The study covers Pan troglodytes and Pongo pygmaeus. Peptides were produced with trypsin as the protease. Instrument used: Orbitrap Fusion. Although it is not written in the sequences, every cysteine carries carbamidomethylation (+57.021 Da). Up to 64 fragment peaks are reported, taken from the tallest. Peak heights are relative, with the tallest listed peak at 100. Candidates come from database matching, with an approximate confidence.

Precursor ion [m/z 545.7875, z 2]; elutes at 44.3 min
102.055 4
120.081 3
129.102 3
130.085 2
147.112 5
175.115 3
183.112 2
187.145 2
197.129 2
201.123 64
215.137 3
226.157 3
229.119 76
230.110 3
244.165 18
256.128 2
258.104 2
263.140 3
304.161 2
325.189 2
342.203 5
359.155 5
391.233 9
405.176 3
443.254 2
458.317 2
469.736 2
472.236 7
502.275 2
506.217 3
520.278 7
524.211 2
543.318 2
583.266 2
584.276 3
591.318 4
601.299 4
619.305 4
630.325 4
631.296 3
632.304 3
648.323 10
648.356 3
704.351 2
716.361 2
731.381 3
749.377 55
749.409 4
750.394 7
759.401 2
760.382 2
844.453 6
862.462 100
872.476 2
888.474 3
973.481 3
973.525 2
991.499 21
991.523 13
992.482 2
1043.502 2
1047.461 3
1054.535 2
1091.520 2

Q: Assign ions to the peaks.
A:
mz,ion
102.055,E immonium
120.081,F immonium
129.102,y1-H2O+
130.085,y1-NH3+
147.112,y1+
187.145,LT-CO internal
197.129,LT-H2O internal
201.123,a2+
215.137,LT internal
229.119,b2+
244.165,y2+
342.203,b3+
359.155,TQE internal
391.233,y3+
405.176,QEF internal
443.254,b4+
472.236,ELTQ internal
502.275,y4-H2O+
520.278,y4+
630.325,y5-H2O+
648.323,y5+
731.381,y6-H2O+
749.377,y6+
844.453,y7-H2O+
862.462,y7+
973.481,y8-H2O+
991.499,y8+

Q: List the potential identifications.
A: VELTQEFPK
Estimated probability: 99%